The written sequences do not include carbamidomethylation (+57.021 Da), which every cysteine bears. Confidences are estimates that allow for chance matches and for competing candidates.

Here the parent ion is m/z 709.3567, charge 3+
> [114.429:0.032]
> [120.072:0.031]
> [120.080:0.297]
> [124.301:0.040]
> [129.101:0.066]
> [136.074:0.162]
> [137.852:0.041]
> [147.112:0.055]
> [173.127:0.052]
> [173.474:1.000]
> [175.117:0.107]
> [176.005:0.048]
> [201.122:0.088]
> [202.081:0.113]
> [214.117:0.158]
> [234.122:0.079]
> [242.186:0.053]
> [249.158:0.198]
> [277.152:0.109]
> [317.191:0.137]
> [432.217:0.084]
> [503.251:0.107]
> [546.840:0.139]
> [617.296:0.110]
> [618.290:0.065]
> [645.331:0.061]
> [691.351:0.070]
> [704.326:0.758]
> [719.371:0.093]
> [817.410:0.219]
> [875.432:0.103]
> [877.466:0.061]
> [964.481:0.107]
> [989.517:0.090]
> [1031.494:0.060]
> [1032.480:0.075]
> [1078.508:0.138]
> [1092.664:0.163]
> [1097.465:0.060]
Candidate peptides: {"LYEAELETVNFISNADAAR": "high, 90%"}
Molecular formula: C93H144N24O33
Theoretical neutral mass: 2125.0328 Da
Error: +7.3 ppm
Share of listed intensity explained: 54%
Cleavages seen: 10 of 18
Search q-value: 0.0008
Observed mass: 2125.048 Da
Explained peaks: 120.080 -> imm F | 136.074 -> imm Y | 173.127 -> internal TV-CO | 175.117 -> y1 | 201.122 -> internal TV | 202.081 -> internal SN | 214.117 -> internal VN | 249.158 -> a2 | 277.152 -> b2 | 317.191 -> y3 | 432.217 -> y4 | 503.251 -> y5 | 617.296 -> y6 | 704.326 -> y7 | 817.410 -> y8 | 964.481 -> y9 | 1078.508 -> y10

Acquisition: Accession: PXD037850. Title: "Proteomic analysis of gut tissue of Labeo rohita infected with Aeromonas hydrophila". The sample is from Labeo rohita. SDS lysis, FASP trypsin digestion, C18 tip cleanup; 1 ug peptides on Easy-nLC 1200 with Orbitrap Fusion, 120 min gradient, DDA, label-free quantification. The protease here was trypsin. Spectra were recorded on Orbitrap Fusion using HCD fragmentation.